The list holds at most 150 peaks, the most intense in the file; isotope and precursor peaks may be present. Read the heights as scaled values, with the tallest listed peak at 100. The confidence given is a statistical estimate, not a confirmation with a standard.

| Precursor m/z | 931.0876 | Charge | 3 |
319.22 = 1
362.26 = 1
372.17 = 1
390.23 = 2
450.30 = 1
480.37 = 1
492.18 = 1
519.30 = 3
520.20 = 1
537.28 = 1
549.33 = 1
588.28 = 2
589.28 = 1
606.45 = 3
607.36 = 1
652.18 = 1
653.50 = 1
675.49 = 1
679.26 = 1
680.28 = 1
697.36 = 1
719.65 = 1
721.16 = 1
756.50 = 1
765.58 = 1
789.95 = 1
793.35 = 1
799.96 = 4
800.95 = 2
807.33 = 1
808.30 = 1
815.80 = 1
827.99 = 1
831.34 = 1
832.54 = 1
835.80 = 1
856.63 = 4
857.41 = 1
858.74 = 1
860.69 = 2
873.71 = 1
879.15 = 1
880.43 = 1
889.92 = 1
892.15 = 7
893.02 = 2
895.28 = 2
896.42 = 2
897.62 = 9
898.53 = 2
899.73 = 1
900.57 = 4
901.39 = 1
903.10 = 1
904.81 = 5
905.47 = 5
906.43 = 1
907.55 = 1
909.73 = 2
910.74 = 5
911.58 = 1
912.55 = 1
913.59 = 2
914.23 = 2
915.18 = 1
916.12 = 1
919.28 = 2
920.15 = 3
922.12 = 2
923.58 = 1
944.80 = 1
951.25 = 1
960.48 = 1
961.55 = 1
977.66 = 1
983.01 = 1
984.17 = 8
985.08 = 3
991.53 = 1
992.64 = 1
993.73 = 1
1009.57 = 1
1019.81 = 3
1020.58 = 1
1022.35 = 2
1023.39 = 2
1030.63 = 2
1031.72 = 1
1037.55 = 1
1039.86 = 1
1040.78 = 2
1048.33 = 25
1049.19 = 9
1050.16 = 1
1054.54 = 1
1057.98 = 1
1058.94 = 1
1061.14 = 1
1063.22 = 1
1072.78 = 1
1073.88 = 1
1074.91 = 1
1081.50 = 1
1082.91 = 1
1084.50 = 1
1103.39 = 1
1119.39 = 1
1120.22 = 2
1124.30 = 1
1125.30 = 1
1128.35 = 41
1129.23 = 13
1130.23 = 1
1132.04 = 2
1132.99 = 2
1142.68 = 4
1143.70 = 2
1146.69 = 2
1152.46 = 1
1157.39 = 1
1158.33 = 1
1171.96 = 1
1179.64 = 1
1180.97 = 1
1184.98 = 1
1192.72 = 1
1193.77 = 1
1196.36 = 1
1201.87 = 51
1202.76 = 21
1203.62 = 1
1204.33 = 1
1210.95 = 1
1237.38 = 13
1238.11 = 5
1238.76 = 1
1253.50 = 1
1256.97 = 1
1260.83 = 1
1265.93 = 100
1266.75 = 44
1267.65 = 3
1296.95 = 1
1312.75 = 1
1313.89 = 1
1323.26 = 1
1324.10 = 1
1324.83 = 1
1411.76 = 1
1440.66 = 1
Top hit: TC[Carbamidomethyl]GAFC[Carbamidomethyl]GALAALSAMYGEERPSTQDK
Probability: 99%
Theoretical neutral mass: 2790.2411 Da; Matched intensity: 50%; Bond coverage: 9 of 25; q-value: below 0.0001; Observed mass: 2790.241 Da; Order taken from the database: C2-G3, A4-F5, L9-A10, S13-K26
Fragment annotation: 799.96 = y14^2, 856.63 = y15^2, 892.15 = y16^2, 984.17 = y18^2, 1019.81 = y19^2, 1048.33 = y20^2, 1128.35 = y21^2, 1237.38 = y23^2, 897.62 = y25^3, 519.30 = b5-H2O, 1201.87 = y22^2 or b23^2, 1265.93 = y24^2 or b24^2, 520.20 = b5-H2O iso1

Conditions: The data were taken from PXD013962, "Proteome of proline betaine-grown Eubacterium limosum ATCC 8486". The specimen is from Eubacterium limosum. Anaerobic cultures harvested at OD600 0.45; cryogrinding, RIPA and urea/thiourea lysis, TCA precipitation, trypsin digestion; 2D LC (high-pH C18, 8 fractions, then low-pH C18) on Orbitrap Fusion with CID/ETD ion-trap MS2. The sample: strain: ATCC 8486; material: cells; medium: defined medium with 50 mM proline betaine; treatment: growth substrate proline betaine. Peptides were produced with trypsin as the protease. For these measurements the instrument was Orbitrap Fusion. Fragment masses are of low resolution, good to about 0.5 m/z.